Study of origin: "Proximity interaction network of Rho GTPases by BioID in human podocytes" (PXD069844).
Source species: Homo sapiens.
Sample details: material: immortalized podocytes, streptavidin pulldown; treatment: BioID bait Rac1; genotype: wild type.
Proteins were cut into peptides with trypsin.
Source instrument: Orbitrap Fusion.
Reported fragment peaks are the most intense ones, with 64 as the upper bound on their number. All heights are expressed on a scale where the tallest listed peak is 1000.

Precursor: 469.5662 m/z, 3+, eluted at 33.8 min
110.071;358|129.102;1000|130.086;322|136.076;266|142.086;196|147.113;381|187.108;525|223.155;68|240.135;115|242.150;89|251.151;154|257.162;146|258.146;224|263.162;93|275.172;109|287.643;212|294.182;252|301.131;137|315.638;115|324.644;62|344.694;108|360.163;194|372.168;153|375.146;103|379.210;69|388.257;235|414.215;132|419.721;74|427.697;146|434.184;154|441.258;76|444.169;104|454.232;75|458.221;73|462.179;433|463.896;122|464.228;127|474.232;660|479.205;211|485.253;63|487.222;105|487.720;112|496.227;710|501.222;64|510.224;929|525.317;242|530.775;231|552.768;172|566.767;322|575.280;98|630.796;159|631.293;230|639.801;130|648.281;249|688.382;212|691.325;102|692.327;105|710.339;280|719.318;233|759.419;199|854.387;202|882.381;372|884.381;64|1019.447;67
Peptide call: RC(+58.01)GSK(+58.01)AYHLQK
Posterior probability: 0.75
Next best: anything else (0.25)
Annotation:
y1-H2O	129.102
b8(2+)	510.224
b4	462.179
y1	147.113
b7	882.381
imm. H	110.071
b9(2+)	566.767
y1-NH3	130.086
imm. Y	136.076
b5	648.281
y4	525.317
y3	388.257
b6	719.318
b10(2+) M+1	631.293
y2-NH3	258.146
y5	688.382
a7	854.387
y6	759.419
b6(2+)	360.163
b10(2+)	630.796
internal HL	251.151
a4	434.184
internal AYH	372.168
y2-H2O	257.162
internal YH	301.131
internal YHL	414.215
precursor-NH3(3+) M+1	464.228
precursor-NH3(3+)	463.896
b5-H2O(2+)	315.638
y2	275.172
y5(2+)	344.694
b4-H2O	444.169
b3	375.146
a6	691.325
y4(2+)	263.162
internal LQ	242.150
internal HLQ	379.210
internal HL-CO	223.155
b8	1019.447
b8-H2O(2+)	501.222
internal AYHL	485.253
b5(2+)	324.644